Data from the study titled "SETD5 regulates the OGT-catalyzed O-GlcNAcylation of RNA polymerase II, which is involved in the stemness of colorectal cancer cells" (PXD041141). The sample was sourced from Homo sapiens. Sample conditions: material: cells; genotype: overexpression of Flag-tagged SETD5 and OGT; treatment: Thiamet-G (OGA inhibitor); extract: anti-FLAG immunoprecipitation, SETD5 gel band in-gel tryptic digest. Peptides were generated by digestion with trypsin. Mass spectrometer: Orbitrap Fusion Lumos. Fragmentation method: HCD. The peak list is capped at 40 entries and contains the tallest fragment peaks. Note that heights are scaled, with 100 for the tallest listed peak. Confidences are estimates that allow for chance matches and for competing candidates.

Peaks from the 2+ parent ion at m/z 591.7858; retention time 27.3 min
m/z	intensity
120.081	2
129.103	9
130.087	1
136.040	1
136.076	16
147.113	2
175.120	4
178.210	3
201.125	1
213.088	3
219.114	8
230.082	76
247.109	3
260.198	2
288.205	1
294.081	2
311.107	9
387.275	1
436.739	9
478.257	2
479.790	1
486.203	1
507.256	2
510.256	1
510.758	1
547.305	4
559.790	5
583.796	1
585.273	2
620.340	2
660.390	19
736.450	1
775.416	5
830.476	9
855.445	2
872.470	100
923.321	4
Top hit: YM[+15.9949]PDIC[+57.0215]VIR
Est. probability: 99%
Precursor mass error: -0.2 ppm
Matched intensity: 59%
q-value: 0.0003
Observed mass: 1181.557 Da
Stretches of unproven order: none
Matched peaks: Y immonium (136.076), y1 (175.120), internal PD (213.088), b2-CH4SO (247.109), y2 (288.205), b2 (311.107), y3 (387.275), y7++ (436.739), y8-CH4SO++ (478.257), internal PDIC[+57.0215] (486.203), y8++ (510.256), y8++ 13C (510.758), y4 (547.305), precursor-CH4SO++ (559.790), internal PDIC[+57.0215]V (585.273), y5 (660.390), y6 (775.416), y7-NH3 (855.445), y7 (872.470)